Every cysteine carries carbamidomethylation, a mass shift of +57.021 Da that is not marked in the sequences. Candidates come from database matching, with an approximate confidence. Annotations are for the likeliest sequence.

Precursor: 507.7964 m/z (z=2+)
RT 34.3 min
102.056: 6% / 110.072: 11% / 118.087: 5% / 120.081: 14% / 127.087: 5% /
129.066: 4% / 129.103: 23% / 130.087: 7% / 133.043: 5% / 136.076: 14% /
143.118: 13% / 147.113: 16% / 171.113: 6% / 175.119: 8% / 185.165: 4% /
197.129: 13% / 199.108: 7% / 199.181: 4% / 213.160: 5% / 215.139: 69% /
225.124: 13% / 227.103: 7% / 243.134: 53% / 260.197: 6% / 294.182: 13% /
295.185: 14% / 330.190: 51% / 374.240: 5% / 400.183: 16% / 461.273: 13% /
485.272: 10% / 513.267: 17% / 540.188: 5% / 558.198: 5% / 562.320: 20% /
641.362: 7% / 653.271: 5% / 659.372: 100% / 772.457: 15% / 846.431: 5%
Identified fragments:
m/z 147.113: y1 +K
m/z 260.197: y2 +I
m/z 374.240: y3 +N
m/z 461.273: y4 +S
m/z 562.320: y5 +T
m/z 659.372: y6 +P
m/z 330.190: y6 2+
m/z 772.457: y7 +L
m/z 243.134: b2 +EL
m/z 129.103: y1-H2O
m/z 130.087: y1-NH3
m/z 225.124: b2-H2O
m/z 102.056: a1
m/z 215.139: a2
m/z 171.113: int PT-CO
m/z 199.108: int PT
m/z 400.183: int PTSN
m/z 513.267: int PTSNI
Top candidate: ELLPTSNIK (high)
PTMs: none; Molecular formula: C45H79N11O15; Calculated monoisotopic mass: 1013.5757 Da; Error: +2.5 ppm; Explained intensity: 72%; Bonds covered: 7 of 8; Protein match: Phosphotransferase (LOC116303537, A0A6P8IPZ0); Location: 430-438; Neutral mass: 1013.578 Da; Residues whose order the peaks leave open: E1-L2

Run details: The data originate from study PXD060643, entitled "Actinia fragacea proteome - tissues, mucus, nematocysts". Taxon: Actinia fragacea. Experimental condition: extract: SDT buffer protein extract, trypsin digest. The protease here was trypsin. MS instrument: Q Exactive HF | fragmentation: HCD.